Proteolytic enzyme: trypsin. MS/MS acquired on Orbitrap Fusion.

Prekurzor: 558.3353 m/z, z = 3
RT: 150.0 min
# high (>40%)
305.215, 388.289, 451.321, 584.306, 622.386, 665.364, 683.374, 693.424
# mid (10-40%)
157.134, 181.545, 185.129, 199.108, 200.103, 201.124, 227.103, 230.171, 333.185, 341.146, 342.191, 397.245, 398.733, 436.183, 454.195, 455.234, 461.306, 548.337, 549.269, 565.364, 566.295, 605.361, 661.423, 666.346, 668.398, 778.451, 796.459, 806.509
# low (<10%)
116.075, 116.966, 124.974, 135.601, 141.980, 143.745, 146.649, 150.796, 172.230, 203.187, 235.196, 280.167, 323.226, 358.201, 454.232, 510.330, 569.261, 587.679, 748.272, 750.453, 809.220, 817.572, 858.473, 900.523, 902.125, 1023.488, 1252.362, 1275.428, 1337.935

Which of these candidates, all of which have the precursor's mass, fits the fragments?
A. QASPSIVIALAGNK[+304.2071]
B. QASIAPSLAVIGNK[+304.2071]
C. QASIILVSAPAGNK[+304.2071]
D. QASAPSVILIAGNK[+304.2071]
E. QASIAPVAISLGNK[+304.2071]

Candidate A. Number of matched b and y ions: 9 for A, 4 for B, 5 for C, 6 for D and 4 for E.

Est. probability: 99%
Assigned peaks: 622.386 y3, 683.374 b7, 305.215 intact tag, 665.364 b7-H2O, 451.321 y1, 584.306 b6, 693.424 y4, 565.364 y2, 566.295 b6-H2O, 397.245 internal-PSIV, 157.134 internal-IA-CO, 185.129 internal-IA, 796.459 b8, 200.103 b2, 806.509 y5, 201.124 internal-SI, 548.337 y2-NH3, 605.361 y3-NH3, 778.451 b8-H2O, 454.195 b5-NH3, 666.346 b7-NH3, 510.330 internal-PSIVI